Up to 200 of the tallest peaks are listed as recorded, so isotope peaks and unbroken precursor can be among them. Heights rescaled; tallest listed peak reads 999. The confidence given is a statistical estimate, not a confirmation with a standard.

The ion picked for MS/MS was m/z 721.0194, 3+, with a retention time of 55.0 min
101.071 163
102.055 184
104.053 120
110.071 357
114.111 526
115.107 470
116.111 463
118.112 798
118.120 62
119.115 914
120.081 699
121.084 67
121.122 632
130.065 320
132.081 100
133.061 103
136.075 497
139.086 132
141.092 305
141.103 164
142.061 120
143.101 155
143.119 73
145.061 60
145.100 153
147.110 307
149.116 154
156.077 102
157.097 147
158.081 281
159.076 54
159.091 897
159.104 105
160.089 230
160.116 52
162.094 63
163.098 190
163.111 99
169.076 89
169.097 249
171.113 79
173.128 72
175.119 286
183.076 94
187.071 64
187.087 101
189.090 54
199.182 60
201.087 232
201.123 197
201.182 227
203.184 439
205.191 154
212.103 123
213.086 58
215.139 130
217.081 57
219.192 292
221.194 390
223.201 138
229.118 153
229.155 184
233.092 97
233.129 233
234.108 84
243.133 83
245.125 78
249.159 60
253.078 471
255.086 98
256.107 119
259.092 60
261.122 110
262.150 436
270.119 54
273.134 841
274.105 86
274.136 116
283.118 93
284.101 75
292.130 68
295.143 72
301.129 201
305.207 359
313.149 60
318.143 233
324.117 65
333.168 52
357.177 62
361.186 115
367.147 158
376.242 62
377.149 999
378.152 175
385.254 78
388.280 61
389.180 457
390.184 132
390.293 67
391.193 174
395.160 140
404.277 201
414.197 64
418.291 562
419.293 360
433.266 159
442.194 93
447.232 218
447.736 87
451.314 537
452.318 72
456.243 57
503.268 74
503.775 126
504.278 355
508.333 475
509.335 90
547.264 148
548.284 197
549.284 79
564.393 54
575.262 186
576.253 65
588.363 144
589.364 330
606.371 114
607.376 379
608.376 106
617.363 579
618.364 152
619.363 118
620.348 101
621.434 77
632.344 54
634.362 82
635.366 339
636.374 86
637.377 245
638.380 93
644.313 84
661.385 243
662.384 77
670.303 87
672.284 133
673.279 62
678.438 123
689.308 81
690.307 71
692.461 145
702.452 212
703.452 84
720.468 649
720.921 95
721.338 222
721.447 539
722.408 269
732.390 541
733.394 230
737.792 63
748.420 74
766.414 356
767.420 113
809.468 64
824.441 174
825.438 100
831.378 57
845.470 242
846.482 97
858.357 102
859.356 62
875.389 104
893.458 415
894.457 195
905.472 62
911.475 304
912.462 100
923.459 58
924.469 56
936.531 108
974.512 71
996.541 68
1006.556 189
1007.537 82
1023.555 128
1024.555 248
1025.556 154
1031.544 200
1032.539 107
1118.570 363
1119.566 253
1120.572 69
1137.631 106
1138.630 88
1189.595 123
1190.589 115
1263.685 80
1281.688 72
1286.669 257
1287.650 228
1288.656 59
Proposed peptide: NWPYGAWPASGEIDILESR
Confidence in the match: very strong, 99%
Next best: -
PTMs: none | Molecular formula: C99H141N25O30 | Bond coverage: 14 of 18 | Precursor neutral mass: 2160.036 Da
Peak assignments: y1 = 175.119, y2 = 262.150, y3 = 391.193, y4 = 504.278, y5 = 617.363, y6 = 732.390, y7 = 845.470, y8 = 974.512, y9 = 1031.544, y10 = 1118.570, y11 = 1189.595, y12 = 1286.669, b2 = 301.129, b6 = 689.308, b7 = 875.389, y2-NH3 = 245.125, b2-H2O = 283.118, b2-NH3 = 284.101, b6-NH3 = 672.284, b7-NH3 = 858.357, a2 = 273.134, int(SGE) = 274.105, int(YGA) = 292.130, int(PASG) = 313.149, int(PYG) = 318.143, int(PYGA) = 389.180, int(PASGE) = 442.194, int(PYGAW) = 575.262, E immonium = 102.055, Y immonium = 136.075, W immonium = 159.091, tag reporter = 114.111, tag reporter = 115.107, tag reporter = 116.111, tag reporter = 118.112, tag reporter = 118.120, tag reporter = 119.115, tag reporter = 121.122, a2 M+1 = 274.136, int(PYGA) M+1 = 390.184, y5 M+1 = 618.364, y5 M+2 = 619.363, b6 M+1 = 690.307, y6 M+1 = 733.394, b7-NH3 M+1 = 859.356, y9 M+1 = 1032.539, y10 M+1 = 1119.566, y10 M+2 = 1120.572, y11 M+1 = 1190.589

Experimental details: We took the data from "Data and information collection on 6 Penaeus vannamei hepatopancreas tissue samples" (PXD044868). The biological source of the sample is Penaeus vannamei. Experimental condition: material: hepatopancreas; treatment: white spot syndrome virus infection; time: 12 h post infection. The protease used was trypsin. Acquisition was done on Q Exactive HF.